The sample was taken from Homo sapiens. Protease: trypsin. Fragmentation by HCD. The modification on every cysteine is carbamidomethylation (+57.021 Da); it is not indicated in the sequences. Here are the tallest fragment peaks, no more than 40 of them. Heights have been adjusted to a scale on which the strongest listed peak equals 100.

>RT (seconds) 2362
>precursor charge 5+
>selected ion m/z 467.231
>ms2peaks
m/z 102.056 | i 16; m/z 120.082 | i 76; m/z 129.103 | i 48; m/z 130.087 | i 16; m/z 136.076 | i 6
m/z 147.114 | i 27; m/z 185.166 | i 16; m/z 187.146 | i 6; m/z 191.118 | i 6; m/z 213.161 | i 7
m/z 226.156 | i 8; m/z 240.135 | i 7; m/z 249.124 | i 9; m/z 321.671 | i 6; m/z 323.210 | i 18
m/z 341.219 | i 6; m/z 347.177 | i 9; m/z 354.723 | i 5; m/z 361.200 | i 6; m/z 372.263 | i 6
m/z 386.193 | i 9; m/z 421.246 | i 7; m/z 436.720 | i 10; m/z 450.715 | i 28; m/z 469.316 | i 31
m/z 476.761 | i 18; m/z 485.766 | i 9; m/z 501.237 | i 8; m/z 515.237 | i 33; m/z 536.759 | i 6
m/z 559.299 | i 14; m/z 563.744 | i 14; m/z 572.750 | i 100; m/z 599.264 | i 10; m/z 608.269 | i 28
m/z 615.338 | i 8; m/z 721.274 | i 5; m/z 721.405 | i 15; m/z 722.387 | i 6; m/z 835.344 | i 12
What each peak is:
y1	147.114
y3	372.263
y4	469.316
y7++	421.246
y8++	485.766
y9++	559.299
b5++	321.671
b6++	386.193
b7++	450.715
b8++	515.237
b9++	572.750
b10++	608.269
y1-H2O	129.103
y1-NH3	130.087
y6-H2O++	354.723
y8-H2O++	476.761
b9-H2O++	563.744
b10-H2O++	599.264
internal-KP	226.156
internal-KPP	323.210
imm E	102.056
imm F	120.082
Leading candidate: ARREEEEEDAFEDEKPPKK
How sure: confident
Share of listed intensity explained: 78%; Protein's organism: Homo sapiens; Neutral mass: 2331.119 Da